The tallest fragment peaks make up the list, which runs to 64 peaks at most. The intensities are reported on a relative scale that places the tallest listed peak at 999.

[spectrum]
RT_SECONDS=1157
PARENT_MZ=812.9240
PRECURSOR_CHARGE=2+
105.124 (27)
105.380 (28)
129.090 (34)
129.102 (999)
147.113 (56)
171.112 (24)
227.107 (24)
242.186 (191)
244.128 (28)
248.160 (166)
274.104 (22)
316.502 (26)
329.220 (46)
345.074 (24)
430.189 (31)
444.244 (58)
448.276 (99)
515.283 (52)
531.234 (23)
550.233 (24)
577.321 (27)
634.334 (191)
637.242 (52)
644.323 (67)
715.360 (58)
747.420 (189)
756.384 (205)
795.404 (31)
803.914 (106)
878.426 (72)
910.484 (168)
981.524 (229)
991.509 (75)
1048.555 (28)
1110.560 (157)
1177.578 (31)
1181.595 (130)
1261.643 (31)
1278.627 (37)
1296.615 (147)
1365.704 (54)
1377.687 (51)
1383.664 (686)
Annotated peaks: y1 at 147.113, y2 at 248.160, y4 at 448.276, y5 at 577.321, y6 at 634.334, y7 at 747.420, y8 at 910.484, y9 at 981.524, y10 at 1110.560, y11 at 1181.595, y12 at 1296.615, y13 at 1383.664, y14++ at 756.384, b2 at 242.186, b3 at 329.220, b4 at 444.244, b5 at 515.283, b6 at 644.323, b7 at 715.360, b8 at 878.426, b9 at 991.509, b11 at 1177.578, b12 at 1278.627, b13 at 1377.687, y1-H2O at 129.102, prec-H2O++ at 803.914, int. LG at 171.112, int. SDA at 274.104
Rank 1: LKSDAEAYLGETVTK [secure]
Elemental formula: C71H117N17O26 | Cleavages seen: 14 of 14 | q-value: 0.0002 | Protein match: Chaperone protein DnaK (dnaK, A0A4P9CEY8) | Residues: 101-115

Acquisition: Sample species: Eubacterium maltosivorans. Cell pellets were sonicated, reduced (DTT), denatured (urea), alkylated (acrylamide), cleaned up by PAC on speedbeads, trypsin-digested overnight; peptides analysed by nanoLC-MS/MS on an Orbitrap Exploris 480. Recorded for this sample: material: cells; medium: basal medium with 2.5 g/L peptone and 2.5 g/L yeast extract; time: late exponential phase. The digesting enzyme was trypsin. Tandem mass spectra were obtained on Orbitrap Exploris 480 by means of HCD fragmentation.